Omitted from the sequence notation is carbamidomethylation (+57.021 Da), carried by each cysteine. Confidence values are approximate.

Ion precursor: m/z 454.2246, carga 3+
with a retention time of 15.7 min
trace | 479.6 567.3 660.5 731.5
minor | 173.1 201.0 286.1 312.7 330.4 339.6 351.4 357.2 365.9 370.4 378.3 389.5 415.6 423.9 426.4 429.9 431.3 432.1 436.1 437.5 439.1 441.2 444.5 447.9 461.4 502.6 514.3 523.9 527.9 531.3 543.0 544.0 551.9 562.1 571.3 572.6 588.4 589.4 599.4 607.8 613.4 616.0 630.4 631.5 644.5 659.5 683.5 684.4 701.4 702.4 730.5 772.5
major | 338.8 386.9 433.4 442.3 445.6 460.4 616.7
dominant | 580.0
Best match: EEEDRILEAEK (confidence 0.70); else EDKEAQESSLPK (confidence 0.10)
The evidence is split between these peptides.
Ions assigned under the best match: 616.7 y10²⁺, 386.9 b6²⁺, 330.4 b5²⁺, 659.5 b5, 551.9 y9²⁺, 772.5 b6, 429.9 y7²⁺, 660.5 b5 isotope

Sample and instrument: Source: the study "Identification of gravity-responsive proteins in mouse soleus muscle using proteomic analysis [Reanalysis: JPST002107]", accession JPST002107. Sampled organism(s): Mus musculus. The protease used was trypsin. Acquisition was done on LTQ Orbitrap Elite. Expect fragment mass errors of up to 0.5 m/z.